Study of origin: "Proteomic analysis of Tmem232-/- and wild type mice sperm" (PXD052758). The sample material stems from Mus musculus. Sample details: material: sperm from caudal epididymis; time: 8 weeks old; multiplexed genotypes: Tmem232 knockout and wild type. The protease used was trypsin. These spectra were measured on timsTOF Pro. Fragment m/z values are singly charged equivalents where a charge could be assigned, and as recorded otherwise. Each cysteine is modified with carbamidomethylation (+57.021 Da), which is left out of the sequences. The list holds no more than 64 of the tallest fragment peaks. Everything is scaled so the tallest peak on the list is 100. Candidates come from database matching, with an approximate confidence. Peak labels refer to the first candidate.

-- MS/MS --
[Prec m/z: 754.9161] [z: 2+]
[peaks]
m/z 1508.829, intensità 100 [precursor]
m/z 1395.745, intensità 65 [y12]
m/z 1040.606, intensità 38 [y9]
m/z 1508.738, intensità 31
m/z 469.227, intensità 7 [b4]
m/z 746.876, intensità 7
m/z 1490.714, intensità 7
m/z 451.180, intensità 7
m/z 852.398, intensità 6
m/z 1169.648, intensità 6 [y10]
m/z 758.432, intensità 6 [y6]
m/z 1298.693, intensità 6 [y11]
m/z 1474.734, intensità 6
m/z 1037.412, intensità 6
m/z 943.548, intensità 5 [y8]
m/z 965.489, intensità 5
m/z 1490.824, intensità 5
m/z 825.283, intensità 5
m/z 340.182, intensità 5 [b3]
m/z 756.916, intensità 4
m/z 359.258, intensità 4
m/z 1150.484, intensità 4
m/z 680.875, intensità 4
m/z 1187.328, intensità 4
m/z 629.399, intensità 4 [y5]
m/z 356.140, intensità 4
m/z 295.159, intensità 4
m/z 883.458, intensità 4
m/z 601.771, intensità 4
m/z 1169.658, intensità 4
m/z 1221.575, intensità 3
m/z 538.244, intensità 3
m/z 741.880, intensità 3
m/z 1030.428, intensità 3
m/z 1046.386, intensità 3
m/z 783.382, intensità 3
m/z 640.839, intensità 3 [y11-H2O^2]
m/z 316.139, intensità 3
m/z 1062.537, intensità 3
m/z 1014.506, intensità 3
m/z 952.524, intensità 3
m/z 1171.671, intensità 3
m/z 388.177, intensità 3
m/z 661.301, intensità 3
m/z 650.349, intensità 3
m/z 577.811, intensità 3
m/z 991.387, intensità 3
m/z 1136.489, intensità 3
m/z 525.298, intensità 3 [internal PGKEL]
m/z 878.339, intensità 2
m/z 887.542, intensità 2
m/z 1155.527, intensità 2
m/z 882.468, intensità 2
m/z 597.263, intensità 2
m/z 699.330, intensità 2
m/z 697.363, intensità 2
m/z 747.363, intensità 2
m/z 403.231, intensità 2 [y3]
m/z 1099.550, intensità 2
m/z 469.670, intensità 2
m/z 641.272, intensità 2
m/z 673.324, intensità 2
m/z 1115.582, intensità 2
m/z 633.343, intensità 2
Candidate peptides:
1) LPEEPGKELIVER	99%
Modified residues: none
Precursor error: -4.6 ppm
Intensity explained: 55%
Cleavages seen: 8 of 12
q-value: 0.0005
Source protein: Equatorin (Eqtn, Q9D9V2)
Location: 302-314
Taxon: Mus musculus
Observed mass: 1507.818 Da
Cleavage: one end was not made by the enzyme